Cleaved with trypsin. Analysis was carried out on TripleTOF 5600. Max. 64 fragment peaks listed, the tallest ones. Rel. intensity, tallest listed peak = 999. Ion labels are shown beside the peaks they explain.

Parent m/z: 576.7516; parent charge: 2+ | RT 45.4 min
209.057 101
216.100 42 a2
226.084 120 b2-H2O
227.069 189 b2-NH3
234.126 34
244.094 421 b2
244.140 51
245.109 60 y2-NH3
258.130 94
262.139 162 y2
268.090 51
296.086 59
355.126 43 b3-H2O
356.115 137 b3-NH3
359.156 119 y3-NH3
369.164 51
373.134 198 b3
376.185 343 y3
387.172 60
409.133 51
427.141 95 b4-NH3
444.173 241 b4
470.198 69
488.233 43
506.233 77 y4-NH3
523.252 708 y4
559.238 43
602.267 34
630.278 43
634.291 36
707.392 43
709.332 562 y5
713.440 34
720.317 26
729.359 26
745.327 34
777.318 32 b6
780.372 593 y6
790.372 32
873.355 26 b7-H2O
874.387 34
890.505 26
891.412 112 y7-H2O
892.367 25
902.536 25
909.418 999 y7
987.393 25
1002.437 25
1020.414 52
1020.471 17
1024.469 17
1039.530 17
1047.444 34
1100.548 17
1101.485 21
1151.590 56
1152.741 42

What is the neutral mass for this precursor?
The value is 1151.489 Da, the product of (m/z − 1.00728) and 2.

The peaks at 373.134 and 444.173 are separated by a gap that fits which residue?
The separation is 71.039, consistent with alanine (A) at residue mass 71.037.

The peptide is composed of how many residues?
It contains 9 residues.

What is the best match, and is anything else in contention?
DQEAWFNDK [very strong]

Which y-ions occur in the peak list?
y2, y3, y4, y5, y6 and y7.

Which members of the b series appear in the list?
b2, b3, b4 and b6.

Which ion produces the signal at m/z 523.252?
Identity of m/z 523.252: y4 - the last 4 residues (FNDK), charge 1+.

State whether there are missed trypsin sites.
No missed cleavages.